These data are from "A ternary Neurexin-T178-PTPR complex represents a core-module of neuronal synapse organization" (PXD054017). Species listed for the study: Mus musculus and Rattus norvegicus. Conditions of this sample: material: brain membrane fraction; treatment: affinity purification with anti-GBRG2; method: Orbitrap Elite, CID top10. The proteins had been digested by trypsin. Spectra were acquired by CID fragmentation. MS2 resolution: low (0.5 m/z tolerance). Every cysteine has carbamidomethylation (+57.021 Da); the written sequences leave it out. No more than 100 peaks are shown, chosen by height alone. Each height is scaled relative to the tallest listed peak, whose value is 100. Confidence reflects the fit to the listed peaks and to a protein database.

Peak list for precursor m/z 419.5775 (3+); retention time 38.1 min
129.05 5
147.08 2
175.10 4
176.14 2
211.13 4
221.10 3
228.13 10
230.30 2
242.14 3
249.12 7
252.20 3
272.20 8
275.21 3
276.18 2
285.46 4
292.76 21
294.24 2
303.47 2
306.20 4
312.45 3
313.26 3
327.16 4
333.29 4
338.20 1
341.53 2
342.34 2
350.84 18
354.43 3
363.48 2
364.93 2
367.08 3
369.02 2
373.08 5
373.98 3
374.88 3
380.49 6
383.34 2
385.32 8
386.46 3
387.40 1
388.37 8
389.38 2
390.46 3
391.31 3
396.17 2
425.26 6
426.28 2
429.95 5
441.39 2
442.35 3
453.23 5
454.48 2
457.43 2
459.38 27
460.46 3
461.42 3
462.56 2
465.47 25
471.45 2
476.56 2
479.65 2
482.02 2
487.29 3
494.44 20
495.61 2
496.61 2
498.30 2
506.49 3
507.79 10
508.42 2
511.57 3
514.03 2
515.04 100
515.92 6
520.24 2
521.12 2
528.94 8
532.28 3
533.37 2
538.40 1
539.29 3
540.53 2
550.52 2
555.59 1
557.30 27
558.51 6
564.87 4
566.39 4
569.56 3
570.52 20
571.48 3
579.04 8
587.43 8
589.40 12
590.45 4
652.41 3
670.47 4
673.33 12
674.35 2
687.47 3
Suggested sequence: [Formyl]-LKGDDLQAIKK
Match probability: 0.90
Next best: -
Modifications: formylation on the N-terminus
Molecular formula: C55H97N15O18
Mass error: -2.3 ppm
Share of listed intensity explained: 21%
Cleavages seen: 7 of 10
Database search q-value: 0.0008
From protein: Heterogeneous nuclear ribonucleoproteins C1/C2 (Hnrnpc, Q9Z204)
Protein's organism: Mus musculus
Observed mass: 1255.711 Da
Order taken from the database: L1-K2, G3-D5
Explained peaks: 147.08: y1; 275.21: y2; 350.84: y6(2+); 388.37: y3; 389.38: y3 13C; 459.38: y4; 460.46: y4 13C; 494.44: y9(2+); 557.30: b5; 587.43: y5; 670.47: b6